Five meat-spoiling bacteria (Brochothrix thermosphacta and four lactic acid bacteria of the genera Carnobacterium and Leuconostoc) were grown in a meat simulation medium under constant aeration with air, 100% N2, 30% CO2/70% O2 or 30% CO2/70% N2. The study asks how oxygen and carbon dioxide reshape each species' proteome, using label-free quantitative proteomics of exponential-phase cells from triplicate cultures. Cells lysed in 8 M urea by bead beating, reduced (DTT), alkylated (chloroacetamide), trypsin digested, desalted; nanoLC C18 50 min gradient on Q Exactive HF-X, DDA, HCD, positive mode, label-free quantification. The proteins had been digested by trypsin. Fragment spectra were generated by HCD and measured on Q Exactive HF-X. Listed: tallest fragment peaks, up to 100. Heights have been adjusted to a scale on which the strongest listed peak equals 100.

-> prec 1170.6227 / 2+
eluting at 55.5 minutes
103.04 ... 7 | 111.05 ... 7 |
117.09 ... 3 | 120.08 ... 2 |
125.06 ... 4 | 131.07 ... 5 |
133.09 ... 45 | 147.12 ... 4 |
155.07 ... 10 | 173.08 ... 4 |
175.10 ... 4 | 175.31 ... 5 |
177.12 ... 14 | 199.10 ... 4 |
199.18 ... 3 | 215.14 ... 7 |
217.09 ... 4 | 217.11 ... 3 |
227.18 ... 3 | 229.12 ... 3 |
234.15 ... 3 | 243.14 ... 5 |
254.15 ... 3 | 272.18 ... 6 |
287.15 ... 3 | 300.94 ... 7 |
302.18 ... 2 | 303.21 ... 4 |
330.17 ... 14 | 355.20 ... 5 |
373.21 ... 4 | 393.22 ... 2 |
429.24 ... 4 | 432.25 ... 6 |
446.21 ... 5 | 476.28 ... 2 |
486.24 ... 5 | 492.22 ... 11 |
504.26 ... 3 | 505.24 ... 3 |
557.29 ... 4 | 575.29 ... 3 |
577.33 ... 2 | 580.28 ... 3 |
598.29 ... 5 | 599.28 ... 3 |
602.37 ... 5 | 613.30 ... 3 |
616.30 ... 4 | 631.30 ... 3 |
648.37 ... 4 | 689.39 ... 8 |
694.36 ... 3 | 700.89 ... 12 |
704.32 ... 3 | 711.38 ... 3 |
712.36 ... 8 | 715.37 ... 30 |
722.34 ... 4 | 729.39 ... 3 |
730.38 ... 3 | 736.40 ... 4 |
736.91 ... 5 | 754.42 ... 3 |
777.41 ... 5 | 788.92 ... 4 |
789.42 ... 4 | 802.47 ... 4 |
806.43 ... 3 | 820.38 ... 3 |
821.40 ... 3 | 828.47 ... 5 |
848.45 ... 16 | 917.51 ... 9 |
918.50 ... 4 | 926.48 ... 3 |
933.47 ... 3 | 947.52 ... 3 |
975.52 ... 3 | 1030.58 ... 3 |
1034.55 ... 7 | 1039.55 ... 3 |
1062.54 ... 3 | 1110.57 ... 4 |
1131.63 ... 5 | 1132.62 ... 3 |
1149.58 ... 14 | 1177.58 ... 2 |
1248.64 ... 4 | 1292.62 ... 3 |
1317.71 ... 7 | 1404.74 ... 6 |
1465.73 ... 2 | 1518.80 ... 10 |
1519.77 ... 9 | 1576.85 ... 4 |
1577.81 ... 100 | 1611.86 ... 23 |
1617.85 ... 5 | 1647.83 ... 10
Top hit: VENTTAIPYQLALGDLHEEVK
Probability correct: 90%
Chemical formula: C104H166N26O35; Theoretical neutral mass: 2339.2009 Da; Bonds covered: 9 of 20; Observed mass: 2339.231 Da; Order not shown by the fragments: V1-E2, N3-A6, P8-L11, G14-D15, L16-H17, E18-V20
Annotation:
mz,ion
147.12,y1
504.26,y4
754.42,y6
926.48,y8
1039.55,y9
1110.57,y10
1611.86,y14
806.43,y14^2
229.12,b2
616.30,b6
729.39,b7
736.40,y6-H2O
598.29,b6-H2O
599.28,b6-NH3
711.38,b7-H2O
712.36,b7-NH3